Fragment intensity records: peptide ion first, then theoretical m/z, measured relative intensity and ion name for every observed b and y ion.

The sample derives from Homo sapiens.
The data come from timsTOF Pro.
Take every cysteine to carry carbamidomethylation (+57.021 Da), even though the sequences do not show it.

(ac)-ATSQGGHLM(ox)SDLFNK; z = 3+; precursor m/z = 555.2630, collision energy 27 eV
<peaks>
'261.156': 1942 y2
'397.693': 10000 b8(2+)
'435.705': 8848 y7(2+)
'544.236': 6763 b6
'759.338': 6333 b14(2+)
'794.379': 7339 b8
'870.403': 3525 y7
</peaks>

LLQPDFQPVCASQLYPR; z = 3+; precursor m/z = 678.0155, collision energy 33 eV
<peaks>
'355.234': 6484 b3
'435.235': 10000 y3
'763.410': 4609 y6
'834.447': 9844 y7
'842.441': 4609 b7
'994.477': 7109 y8
'1038.562': 703 b9
'1093.546': 1875 y9
</peaks>

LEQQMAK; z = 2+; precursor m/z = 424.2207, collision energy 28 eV
<peaks>
'349.190': 5713 y3
'477.249': 5000 y4
'499.251': 6001 b4
'605.308': 5713 y5
'734.350': 10000 y6
</peaks>

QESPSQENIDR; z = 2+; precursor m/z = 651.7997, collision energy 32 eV
<peaks>
'290.146': 6797 y2
'345.140': 5674 b3
'403.230': 5449 y3
'517.273': 10000 y4
'646.315': 2642 y5
'774.374': 2642 y6
'861.406': 4775 y7
'958.459': 4775 y8
'1045.491': 3147 y9
</peaks>

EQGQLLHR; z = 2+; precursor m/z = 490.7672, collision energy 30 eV
<peaks>
'425.262': 7891 y3
'538.346': 10000 y4
'666.405': 3975 y5
'723.426': 7700 y6
'806.416': 1428 b7
'851.485': 4163 y7
</peaks>

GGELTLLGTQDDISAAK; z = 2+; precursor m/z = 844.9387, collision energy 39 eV
<peaks>
'357.177': 8584 b4
'458.225': 7256 b5
'489.303': 7788 y5
'571.309': 6108 b6
'684.393': 7700 b7
'741.414': 5576 b8
'847.416': 3716 y8
'948.463': 8320 y9
'1005.485': 10000 y10
'1085.547': 7344 b11
'1118.569': 4868 y11
'1231.653': 2654 y12
'1313.658': 6816 b13
'1471.728': 5220 b15
</peaks>

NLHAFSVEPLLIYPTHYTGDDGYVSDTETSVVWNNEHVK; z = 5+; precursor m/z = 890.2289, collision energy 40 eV
<peaks>
'365.193': 6396 b3
'383.240': 5815 y3
'385.203': 9302 b7(2+)
'436.230': 4419 b4
'498.251': 4827 b9(2+)
'512.283': 7793 y4
'513.262': 4883 y8(2+)
'554.793': 5293 b10(2+)
'583.299': 4883 b5
'606.312': 6396 y10(2+)
'611.335': 5405 b11(2+)
'626.326': 2732 y5
'667.877': 6743 b12(2+)
'670.331': 6626 b6
'740.369': 1105 y6
'769.399': 7905 b7
'829.394': 5059 y14(2+)
'848.459': 4709 b15(2+)
'872.910': 5347 y15(2+)
'898.442': 3896 b8
'926.448': 10000 y7
'995.495': 3662 b9
'998.520': 1337 b17(2+)
'1025.516': 5464 y8
'1077.555': 4534 b19(2+)
'1108.579': 1744 b10
'1124.585': 7036 y9
'1176.025': 3198 y21(2+)
'1192.582': 5176 b21(2+)
'1221.092': 5874 b22(2+)
'1221.663': 3257 b11
</peaks>

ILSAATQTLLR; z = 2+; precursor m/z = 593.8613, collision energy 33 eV
<peaks>
'227.175': 5537 b2
'288.203': 4023 y2
'401.287': 1394 y3
'502.335': 2430 y4
'630.393': 4861 y5
'731.441': 2949 y6
'786.436': 3027 b8
'802.478': 3665 y7
'873.515': 5020 y8
'960.547': 10000 y9
'1073.631': 1753 y10
</peaks>

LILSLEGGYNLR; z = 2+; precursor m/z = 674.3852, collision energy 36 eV
<peaks>
'227.175': 6973 b2
'427.292': 5527 b4
'622.331': 10000 y5
'679.352': 4211 y6
'808.395': 5459 y7
'921.479': 6841 y8
'1008.511': 7500 y9
'1060.567': 5264 b10
'1121.595': 5723 y10
'1234.679': 5591 y11
</peaks>

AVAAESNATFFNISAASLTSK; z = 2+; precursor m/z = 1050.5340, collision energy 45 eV
<peaks>
'335.193': 9653 y3
'442.230': 10000 b5
'529.262': 1047 b6
'535.309': 7905 y5
'714.342': 5933 b8
'764.415': 8838 y8
'815.389': 9067 b9
'877.499': 7793 y9
'962.458': 4768 b10
'1138.610': 5234 y11
'1285.679': 2791 y12
'1658.838': 5464 y16
</peaks>

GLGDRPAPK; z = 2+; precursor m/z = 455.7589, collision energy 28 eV
<peaks>
'499.262': 7734 b5
'596.315': 5547 b6
'667.352': 10000 b7
'683.383': 4375 y6
'740.405': 9922 y7
</peaks>